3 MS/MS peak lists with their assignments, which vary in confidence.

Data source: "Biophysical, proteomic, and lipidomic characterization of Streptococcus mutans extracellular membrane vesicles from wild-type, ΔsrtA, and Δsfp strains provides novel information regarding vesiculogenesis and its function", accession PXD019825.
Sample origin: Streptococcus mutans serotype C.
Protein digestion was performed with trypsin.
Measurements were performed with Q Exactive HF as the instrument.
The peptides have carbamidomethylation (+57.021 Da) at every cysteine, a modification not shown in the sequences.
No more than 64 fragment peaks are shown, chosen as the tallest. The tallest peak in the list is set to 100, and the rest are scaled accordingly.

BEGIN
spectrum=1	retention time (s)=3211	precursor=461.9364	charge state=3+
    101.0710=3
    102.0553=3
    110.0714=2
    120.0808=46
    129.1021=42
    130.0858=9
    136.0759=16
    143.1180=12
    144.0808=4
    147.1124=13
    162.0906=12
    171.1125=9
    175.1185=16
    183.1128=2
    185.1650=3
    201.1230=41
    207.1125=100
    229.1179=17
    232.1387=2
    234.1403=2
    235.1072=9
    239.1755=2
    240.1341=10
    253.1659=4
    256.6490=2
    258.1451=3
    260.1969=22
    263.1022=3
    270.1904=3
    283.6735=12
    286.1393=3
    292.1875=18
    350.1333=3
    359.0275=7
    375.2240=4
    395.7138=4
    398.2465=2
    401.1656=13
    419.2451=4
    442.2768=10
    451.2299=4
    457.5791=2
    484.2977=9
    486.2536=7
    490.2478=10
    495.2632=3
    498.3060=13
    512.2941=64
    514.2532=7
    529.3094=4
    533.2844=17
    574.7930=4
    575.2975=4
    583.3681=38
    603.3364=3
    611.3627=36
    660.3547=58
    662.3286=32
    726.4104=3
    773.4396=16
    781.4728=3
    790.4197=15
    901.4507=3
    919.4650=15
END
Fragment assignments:
ion	m/z
Imm-Q	101.0710
y1-H2O	129.1021
y1-NH3	130.0858
y1	147.1124
b2-NH3	253.1659
b4++	256.6490
y2	260.1969
b2	270.1904
GLD internal	286.1393
y3	375.2240
b3	398.2465
GLDD internal	401.1656
a4	484.2977
y4	490.2478
b4-NH3	495.2632
b4	512.2941
a5	583.3681
y5	603.3364
b5	611.3627
y6	660.3547
y7	773.4396
b7	781.4728
Possible identities: {"LRQNVLGLDDLK": "very high"}
Intensity explained: 42%
Protein: Oligoendopeptidase F (pepF, A0AAX1K545)
Taxon: Streptococcus mutans
Measured neutral mass: 1382.787 Da

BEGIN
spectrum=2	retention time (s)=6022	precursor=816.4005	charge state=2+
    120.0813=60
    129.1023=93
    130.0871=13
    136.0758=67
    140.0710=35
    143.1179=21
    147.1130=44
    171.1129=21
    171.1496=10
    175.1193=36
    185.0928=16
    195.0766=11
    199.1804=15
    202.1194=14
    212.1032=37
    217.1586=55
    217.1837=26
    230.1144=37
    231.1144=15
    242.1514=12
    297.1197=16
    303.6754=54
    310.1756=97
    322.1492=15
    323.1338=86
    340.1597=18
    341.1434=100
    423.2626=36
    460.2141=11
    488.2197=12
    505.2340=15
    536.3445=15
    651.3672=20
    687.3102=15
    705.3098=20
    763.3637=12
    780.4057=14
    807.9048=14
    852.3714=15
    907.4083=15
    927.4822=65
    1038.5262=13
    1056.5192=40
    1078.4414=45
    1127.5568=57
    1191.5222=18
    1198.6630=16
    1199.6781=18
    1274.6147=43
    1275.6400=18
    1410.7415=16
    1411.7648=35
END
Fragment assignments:
ion	m/z
Imm-F	120.0813
y1-H2O	129.1023
y1-NH3	130.0871
Imm-Y	136.0758
y1	147.1130
a2	202.1194
b2-H2O	212.1032
b2	230.1144
y2	310.1756
b3-H2O	340.1597
b3-NH3	341.1434
y3	423.2626
b4-NH3	488.2197
b4	505.2340
y4	536.3445
y5	651.3672
b6-H2O	687.3102
b6	705.3098
y6	780.4057
y7	927.4822
y8-H2O	1038.5262
y8	1056.5192
b9-H2O	1078.4414
y9	1127.5568
b10-H2O	1191.5222
y10	1274.6147
Possible identities: {"QTQFAEFEDLIYK": "very high"}
Intensity explained: 62%
Protein: Oligoendopeptidase F (pepF, A0AAX1K545)
Taxon: Streptococcus mutans
Measured neutral mass: 1630.786 Da

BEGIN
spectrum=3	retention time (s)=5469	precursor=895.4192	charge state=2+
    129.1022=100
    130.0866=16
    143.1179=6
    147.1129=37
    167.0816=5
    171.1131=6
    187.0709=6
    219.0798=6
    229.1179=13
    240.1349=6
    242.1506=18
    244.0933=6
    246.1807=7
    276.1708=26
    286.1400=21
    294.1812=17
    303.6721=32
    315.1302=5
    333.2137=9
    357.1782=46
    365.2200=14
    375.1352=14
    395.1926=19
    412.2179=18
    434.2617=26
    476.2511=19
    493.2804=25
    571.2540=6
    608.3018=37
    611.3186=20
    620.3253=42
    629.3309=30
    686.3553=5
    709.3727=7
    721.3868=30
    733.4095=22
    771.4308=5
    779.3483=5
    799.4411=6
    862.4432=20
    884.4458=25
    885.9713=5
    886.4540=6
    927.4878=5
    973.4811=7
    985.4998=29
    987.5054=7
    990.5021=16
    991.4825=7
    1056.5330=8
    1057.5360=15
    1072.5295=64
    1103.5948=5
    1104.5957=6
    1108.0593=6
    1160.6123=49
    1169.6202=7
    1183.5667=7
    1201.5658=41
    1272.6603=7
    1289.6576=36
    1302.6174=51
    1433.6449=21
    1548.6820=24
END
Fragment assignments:
ion	m/z
y1-H2O	129.1022
y1-NH3	130.0866
GL-CO internal	143.1179
y1	147.1129
GL internal	171.1131
LD internal	229.1179
b3	242.1506
DQ internal	244.0933
y2-H2O	276.1708
GLD internal	286.1400
y2	294.1812
DQA internal	315.1302
b4	357.1782
y3	365.2200
y4-NH3	476.2511
y4	493.2804
b6-H2O	571.2540
y5	608.3018
y6	721.3868
y7	884.4458
y8	985.4998
y9	1072.5295
y10-H2O	1183.5667
y10	1201.5658
y11	1302.6174
y12	1433.6449
y13	1548.6820
Possible identities: {"AGLDMTESTYIDQAFK": "low", "AGLDMTESTYLDQAFK": "low"}
I/L variants: identical fragment masses.
Measured neutral mass: 1788.824 Da